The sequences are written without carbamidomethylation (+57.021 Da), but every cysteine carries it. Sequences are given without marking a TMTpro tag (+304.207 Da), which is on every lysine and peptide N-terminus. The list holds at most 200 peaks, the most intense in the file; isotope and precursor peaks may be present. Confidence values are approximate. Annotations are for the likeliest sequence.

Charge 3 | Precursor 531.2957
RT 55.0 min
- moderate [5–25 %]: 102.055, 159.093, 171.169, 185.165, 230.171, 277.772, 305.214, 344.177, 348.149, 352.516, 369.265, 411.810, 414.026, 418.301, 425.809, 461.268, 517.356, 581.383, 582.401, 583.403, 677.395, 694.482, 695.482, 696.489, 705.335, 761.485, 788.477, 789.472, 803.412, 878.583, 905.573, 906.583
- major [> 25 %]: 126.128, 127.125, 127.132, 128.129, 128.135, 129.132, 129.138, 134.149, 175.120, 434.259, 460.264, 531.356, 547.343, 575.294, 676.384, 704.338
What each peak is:
y1 +R 175.12
y3 +VW 460.26
y4 +D 575.29
y5 +E 704.34
y6 +V 803.41
b1 +E 434.26
b2 +L 547.34
b3 +E 676.38
b4 +L 789.47
y2-NH3 344.18
imm. E 102.06
imm. W 159.09
cleaved tag 305.21
tag reporter 126.13
tag reporter 127.13
tag reporter 127.13
tag reporter 128.13
tag reporter 128.14
tag reporter 129.13
tag reporter 129.14
tag reporter 134.15
y3 M+1 461.27
y5 M+1 705.34
Leading candidate: ELELVEDVWR
Estimated confidence: 0.99
PTMs: only the fixed ones; Elemental formula: C66[13C]7H115N15[15N]2O22; Monoisotopic mass: 1590.8578 Da; Explained intensity: 76%; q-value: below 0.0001; Observed mass: 1590.865 Da

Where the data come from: Source species: Mus musculus. Experimental condition: material: medial prefrontal cortex. The digest was prepared with trypsin. MS used: Orbitrap Fusion Lumos.